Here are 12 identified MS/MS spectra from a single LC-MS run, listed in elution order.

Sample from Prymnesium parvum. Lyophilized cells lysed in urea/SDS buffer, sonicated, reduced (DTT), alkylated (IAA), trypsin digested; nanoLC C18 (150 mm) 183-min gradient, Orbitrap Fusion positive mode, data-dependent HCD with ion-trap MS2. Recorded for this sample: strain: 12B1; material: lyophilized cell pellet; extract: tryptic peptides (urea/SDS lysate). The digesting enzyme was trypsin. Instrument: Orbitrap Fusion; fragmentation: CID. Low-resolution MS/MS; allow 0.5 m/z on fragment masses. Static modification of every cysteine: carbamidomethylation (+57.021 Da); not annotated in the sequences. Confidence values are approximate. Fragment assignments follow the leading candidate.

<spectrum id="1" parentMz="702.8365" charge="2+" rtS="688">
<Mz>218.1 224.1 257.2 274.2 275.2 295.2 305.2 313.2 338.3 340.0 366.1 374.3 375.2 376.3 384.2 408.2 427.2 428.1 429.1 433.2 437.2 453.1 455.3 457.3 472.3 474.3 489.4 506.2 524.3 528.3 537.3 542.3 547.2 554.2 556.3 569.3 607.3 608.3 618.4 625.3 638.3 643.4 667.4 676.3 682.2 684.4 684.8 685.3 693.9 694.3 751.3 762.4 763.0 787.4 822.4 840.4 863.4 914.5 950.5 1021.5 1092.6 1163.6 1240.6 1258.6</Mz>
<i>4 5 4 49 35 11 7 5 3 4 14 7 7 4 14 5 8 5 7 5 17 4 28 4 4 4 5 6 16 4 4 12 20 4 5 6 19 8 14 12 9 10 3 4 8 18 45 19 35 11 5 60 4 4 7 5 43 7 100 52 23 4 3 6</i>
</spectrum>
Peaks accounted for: y(2) +AK (218.1), y(3) +S (305.2), y(4) +Q (433.2), y(5) +N (547.2), y(6) +A (618.4), y(8) +GS (762.4), y(9) +T (863.4), y(10) +S (950.5), y(11) +A (1021.5), y(12) +A (1092.6), y(13) +A (1163.6), b(4) (313.2), b(5) +A (384.2), b(6) +A (455.3), b(7) +S (542.3), b(8) +T (643.4), b(10) +GS (787.4), b(15) (1258.6), b(3)-18 (224.1), b(4)-18 (295.2), b(5)-18 (366.1), b(6)-18 (437.2), b(7)-18 (524.3), b(8)-18 (625.3), b(9)-18 (682.2), b(11)-18 (840.4), b(15)-18 (1240.6), a(6) (427.2), precursor-18(2+) (693.9)
Sequence: GPSAAASTGSANQSAK
Confidence in the match: 99%
Other possibilities: none

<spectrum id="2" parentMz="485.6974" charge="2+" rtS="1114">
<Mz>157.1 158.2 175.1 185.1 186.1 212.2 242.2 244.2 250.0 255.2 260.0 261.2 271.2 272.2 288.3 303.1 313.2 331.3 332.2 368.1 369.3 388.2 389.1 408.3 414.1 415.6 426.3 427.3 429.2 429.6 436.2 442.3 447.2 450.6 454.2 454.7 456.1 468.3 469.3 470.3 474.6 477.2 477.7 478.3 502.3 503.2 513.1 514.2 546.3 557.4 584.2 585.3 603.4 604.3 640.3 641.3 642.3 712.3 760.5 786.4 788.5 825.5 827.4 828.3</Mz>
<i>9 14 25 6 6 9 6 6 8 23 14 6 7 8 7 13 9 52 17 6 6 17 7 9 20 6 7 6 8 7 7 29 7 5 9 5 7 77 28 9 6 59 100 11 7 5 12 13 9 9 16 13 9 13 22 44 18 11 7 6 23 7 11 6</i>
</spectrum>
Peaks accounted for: y(3) +CEK (436.2), y(5) +GF (640.3), b(3) +GSD (260.0), b(4) +A (331.3), b(5) +G (388.2), b(3)-18 (242.2), b(4)-18 (313.2)
Sequence: GSDAGFCEK
Confidence in the match: 98%
Other possibilities: none

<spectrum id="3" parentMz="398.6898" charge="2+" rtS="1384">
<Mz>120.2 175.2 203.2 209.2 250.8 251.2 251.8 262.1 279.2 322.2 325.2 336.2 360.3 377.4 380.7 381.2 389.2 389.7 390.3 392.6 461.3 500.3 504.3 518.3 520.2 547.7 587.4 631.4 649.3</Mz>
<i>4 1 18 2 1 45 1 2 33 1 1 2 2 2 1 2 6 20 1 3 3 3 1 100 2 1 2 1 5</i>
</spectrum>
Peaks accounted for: y(1) +R (175.2), y(3) +NA (360.3), y(4) +T (461.3), y(5) +G (518.3), y(6) +M (649.3), b(2) +FM (279.2), y(5)-18 (500.3), a(2) (251.2), precursor-18(2+) (389.7)
Sequence: FMGTNAR
Confidence in the match: 99%
Other possibilities: none

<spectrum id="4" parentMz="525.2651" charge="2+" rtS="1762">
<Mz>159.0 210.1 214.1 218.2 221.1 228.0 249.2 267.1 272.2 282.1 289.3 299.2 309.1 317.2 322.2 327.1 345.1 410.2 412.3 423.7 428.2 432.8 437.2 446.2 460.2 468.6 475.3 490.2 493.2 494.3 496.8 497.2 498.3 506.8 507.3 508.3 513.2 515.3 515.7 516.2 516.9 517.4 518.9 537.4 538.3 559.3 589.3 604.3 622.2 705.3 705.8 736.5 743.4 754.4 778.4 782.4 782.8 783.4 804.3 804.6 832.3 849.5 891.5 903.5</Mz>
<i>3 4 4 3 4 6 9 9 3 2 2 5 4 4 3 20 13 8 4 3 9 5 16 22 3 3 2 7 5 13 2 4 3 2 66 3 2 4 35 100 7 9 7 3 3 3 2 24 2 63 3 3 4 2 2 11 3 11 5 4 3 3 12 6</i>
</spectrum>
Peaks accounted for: y(3) +AAK (289.3), y(6) +SPM (604.3), y(7) +T (705.3), y(9) +SV (891.5), b(2) +GT (159.0), b(4) +SV (345.1), b(5) +T (446.2), b(9) (832.3), b(10) +A (903.5), y(3)-17 (272.2), y(9)-18(2+) (437.2), b(3)-18 (228.0), b(4)-18 (327.1), b(5)-18 (428.2), b(6)-18 (515.3), b(8)-18 (743.4), a(4) (317.2), precursor-18(2+) (516.2)
Sequence: GTSVTSPMAAK
Confidence in the match: 99%
Other possibilities: none

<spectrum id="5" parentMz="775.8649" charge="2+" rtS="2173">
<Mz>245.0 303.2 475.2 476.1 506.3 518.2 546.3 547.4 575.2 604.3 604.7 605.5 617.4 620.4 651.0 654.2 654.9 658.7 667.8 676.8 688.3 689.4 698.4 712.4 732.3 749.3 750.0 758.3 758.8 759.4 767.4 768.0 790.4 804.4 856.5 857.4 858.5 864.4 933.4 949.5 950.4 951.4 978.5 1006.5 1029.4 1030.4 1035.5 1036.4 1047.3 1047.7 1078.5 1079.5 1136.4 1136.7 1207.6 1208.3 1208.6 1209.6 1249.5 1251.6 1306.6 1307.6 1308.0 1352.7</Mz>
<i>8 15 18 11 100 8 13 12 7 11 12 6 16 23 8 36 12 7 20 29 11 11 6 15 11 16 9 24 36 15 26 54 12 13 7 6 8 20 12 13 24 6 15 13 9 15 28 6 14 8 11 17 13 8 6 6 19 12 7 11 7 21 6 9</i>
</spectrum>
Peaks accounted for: y(2) +RK (303.2), y(4) +GD (475.2), y(5) +A (546.3), y(6) +A (617.4), y(7) +A (688.3), y(9) +CT (949.5), y(10) +E (1078.5), y(11) +E (1207.6), y(11)(2+) (604.3), y(12) +V (1306.6), y(12)(2+) (654.2), b(2) +MI (245.0)
Sequence: MIVEECTAAAGDRK
Confidence in the match: 90%
Other possibilities: none

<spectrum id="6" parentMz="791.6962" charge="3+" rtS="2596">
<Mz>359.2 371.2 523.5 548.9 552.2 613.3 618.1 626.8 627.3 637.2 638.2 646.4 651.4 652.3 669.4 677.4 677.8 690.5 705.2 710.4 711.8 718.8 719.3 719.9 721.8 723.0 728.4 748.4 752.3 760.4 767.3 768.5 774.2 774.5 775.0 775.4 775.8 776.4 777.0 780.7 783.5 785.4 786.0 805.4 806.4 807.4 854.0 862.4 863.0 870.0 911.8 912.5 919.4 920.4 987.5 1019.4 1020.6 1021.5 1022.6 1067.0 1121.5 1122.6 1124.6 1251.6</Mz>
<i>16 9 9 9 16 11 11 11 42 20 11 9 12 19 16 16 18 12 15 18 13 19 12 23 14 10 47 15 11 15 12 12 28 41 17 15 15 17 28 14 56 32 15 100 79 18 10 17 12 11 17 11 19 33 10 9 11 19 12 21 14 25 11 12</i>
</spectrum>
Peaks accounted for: y(4) (523.5), y(5) +N (637.2), y(7) +PA (805.4), y(8) +N (919.4), y(9) +T (1020.6), y(10) +T (1121.5), y(15)(2+) (862.4), y(16)(2+) +V (911.8), b(5) (552.2), b(6) +V (651.4), b(7) +T (752.3), b(11)(2+) (627.3), b(12)(2+) +T (677.4), precursor-18(3+) (786.0)
Sequence: IEDGHVTYAHETTNPANANYR
Confidence in the match: 90%
Other possibilities: none

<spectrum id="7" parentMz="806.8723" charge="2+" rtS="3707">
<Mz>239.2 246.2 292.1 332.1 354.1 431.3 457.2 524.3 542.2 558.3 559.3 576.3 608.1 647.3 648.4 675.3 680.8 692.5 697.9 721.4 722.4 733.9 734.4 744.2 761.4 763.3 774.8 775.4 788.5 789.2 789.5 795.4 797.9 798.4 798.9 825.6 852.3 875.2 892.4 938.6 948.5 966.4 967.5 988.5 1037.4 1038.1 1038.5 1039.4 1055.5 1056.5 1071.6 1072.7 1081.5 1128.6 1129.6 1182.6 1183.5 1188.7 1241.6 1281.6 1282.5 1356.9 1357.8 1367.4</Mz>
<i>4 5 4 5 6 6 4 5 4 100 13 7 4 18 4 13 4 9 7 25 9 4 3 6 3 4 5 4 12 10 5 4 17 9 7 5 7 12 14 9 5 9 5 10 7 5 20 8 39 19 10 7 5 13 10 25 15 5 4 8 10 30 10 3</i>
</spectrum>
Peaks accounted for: y(2) +AR (246.2), y(5) +PNT (558.3), y(6) +Y (721.4), y(7) +M (852.3), y(8) +N (966.4), y(9) +D (1081.5), y(10) +T (1182.6), y(11) +V (1281.6), y(12)(2+) +I (697.9), b(3) +AM(ox)I (332.1), b(4) +V (431.3), b(6) +TD (647.3), b(7) +N (761.4), b(8) +M (892.4), b(9) +Y (1055.5), y(8)-18 (948.5), b(9)-18 (1037.4), b(9)-17 (1038.5), precursor-18(2+) (797.9), y(5) 13C (559.3), b(6) 13C (648.4), y(6) 13C (722.4), y(8) 13C (967.5), b(9)-17 13C (1039.4), b(9) 13C (1056.5), y(10) 13C (1183.5)
Sequence: AM(ox)IVTDNMYPNTAR
Confidence in the match: 99%
Other possibilities: none

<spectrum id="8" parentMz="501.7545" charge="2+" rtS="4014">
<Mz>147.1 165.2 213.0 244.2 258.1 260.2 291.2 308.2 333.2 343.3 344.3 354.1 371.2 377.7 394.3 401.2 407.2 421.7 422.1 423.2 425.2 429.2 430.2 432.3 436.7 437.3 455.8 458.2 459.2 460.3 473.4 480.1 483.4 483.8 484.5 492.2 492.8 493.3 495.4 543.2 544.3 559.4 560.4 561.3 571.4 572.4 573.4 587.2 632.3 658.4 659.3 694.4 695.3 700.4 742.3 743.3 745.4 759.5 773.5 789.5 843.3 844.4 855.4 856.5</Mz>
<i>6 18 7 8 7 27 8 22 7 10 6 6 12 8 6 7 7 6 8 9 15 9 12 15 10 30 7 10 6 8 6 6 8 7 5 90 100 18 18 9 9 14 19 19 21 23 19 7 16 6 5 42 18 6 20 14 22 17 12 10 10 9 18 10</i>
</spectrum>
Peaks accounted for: y(1) +K (147.1), y(2) +W (333.2), y(3) +V (432.3), y(4) +E (561.3), y(5) +A (632.3), y(6) +I (745.4), y(7)(2+) +P (421.7), b(2) +CP (258.1), b(3) +I (371.2), b(5) +AE (571.4), y(4)-17 (544.3), a(3) (343.3), y(4)-18 or a(5) (543.2), precursor-18(2+) (492.8)
Sequence: CPIAEVWK
Confidence in the match: 99%
Other possibilities: none

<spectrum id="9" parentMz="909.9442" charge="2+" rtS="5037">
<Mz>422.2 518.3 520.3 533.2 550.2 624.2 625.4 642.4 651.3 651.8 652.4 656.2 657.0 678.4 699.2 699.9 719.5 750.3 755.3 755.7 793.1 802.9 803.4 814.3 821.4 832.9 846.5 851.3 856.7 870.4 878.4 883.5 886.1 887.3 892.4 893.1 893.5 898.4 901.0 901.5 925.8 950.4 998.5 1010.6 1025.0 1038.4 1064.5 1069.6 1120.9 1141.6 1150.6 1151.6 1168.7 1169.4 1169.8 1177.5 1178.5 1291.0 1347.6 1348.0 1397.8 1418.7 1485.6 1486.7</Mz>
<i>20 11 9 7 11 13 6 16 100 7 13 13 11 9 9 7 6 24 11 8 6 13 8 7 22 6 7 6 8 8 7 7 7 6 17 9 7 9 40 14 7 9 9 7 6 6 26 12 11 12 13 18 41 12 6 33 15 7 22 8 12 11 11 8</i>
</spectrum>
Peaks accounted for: y(3) +CKD (422.2), y(4) +Q (550.2), y(5) +T (651.3), y(6) +V (750.3), y(7) +A (821.4), y(8) +E (950.4), y(9) +N (1064.5), y(10) +L (1177.5), y(12) +GL (1347.6), y(13) +A (1418.7), y(15)(2+) +GE (802.9), b(7) (642.4), b(8) +L (755.3), b(10) +NE (998.5), b(11) +A (1069.6), b(12) +V (1168.7), b(14) +TQ (1397.8), y(4)-17 (533.2), y(7)-18 (803.4), b(12)-18 (1150.6), b(12)-17 (1151.6), precursor-18(2+) (901.0), y(10) 13C (1178.5)
Sequence: TLGEAGLLNEAVTQCKD
Confidence in the match: 99%
Other possibilities: none

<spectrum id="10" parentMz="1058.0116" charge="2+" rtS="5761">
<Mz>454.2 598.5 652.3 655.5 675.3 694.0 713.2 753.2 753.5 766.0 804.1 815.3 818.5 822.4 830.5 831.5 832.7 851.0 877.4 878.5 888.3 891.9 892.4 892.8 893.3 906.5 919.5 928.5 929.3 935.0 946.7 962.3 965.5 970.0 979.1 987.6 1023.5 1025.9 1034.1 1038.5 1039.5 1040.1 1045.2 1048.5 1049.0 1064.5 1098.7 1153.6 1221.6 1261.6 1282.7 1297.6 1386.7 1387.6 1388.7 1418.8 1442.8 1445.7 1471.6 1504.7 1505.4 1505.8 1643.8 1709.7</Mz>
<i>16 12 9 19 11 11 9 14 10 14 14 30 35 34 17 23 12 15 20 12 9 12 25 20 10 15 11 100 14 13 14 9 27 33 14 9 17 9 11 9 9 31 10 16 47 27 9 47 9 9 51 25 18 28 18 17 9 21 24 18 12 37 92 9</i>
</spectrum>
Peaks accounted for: y(6) (598.5), y(7) +G (655.5), y(8) +Y (818.5), y(9) +F (965.5), y(11) +TS (1153.6), y(12) +E (1282.7), y(13) +Y (1445.7), y(15) +PT (1643.8), y(15)(2+) (822.4), y(17)(2+) +PD (928.5), y(18)(2+) +T (979.1), b(9) (962.3), b(12) +TSF (1297.6), y(18)-18(2+) (970.0), b(5)-18 (454.2), b(7)-18 (652.3), b(8)-18 (815.3), precursor-18(2+) (1049.0)
Sequence: TGTPDPTYETSFYGGPLLAK
Confidence in the match: 99%
Other possibilities: none

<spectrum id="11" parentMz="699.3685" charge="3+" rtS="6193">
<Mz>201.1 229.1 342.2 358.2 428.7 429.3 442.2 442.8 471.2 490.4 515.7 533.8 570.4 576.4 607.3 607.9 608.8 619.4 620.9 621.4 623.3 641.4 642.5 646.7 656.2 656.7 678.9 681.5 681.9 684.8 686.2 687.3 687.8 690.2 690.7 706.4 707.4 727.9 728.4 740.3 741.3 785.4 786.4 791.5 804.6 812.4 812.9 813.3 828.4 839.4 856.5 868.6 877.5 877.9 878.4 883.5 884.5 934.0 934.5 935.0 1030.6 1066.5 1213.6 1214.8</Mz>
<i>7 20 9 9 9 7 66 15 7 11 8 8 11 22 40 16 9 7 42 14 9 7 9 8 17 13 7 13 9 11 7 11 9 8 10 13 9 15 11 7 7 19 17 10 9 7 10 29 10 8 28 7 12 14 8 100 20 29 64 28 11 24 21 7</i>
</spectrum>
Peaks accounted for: y(8) (786.4), y(9) +P (883.5), y(9)(2+) (442.2), y(10) +F (1030.6), y(10)(2+) (515.7), y(12)(2+) +PL (620.9), y(13)(2+) +A (656.7), b(8) (686.2), b(9) +V (785.4), b(10) +A (856.5), b(12) +PL (1066.5), b(12)(2+) (533.8), b(13) +F (1213.6), b(13)(2+) (607.3), b(10)-17 (839.4), a(10) (828.4), y(9) 13C (884.5), b(13) 13C (1214.8)
Sequence: NGASSVGLVAPLFPPDAVAGEK
Confidence in the match: 90%
Other possibilities: none

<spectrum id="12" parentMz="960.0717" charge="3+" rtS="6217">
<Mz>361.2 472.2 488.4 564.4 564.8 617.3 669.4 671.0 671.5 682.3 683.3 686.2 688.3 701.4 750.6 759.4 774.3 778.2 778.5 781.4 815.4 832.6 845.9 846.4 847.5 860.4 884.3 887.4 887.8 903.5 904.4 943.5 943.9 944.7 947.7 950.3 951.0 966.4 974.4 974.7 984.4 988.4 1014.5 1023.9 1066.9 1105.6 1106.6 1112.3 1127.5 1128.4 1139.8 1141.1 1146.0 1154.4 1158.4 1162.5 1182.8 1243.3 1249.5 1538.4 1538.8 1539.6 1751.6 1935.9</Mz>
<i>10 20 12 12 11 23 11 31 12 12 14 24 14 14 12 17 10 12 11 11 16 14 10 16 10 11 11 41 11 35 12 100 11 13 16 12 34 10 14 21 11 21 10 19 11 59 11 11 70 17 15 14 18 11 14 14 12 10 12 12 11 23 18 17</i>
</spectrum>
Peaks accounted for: y(4) (488.4), y(5) +E (617.3), y(6) +A (688.3), y(7) +A (759.4), y(8) +S (846.4), y(9) +P (943.5), y(9)(2+) (472.2), y(10) +A (1014.5), y(11) +P(ox) (1127.5), y(11)(2+) (564.4), y(13)(2+) +DE (686.2), y(17)(2+) (887.4), y(19)(2+) +AM (988.4), y(20)(2+) +A (1023.9), b(8) (701.4), b(10) +MA (903.5), b(11) +A (974.4), b(12) +M (1105.6), b(13) +G (1162.5), b(18) (1751.6), y(18)-18(2+) (943.9), y(22)-18(2+) (1146.0), b(8)-18 (683.3), y(8) 13C (847.5), b(10) 13C (904.4), b(12) 13C (1106.6), y(11) 13C (1128.4)
Sequence: AVADAAAMMAAMGDDDDEP(ox)APSAAELEAR
Confidence in the match: 90%
Other possibilities: AVADAAAMMAAM(ox)GDDDDEPAPSAAELEAR (prob. 5%)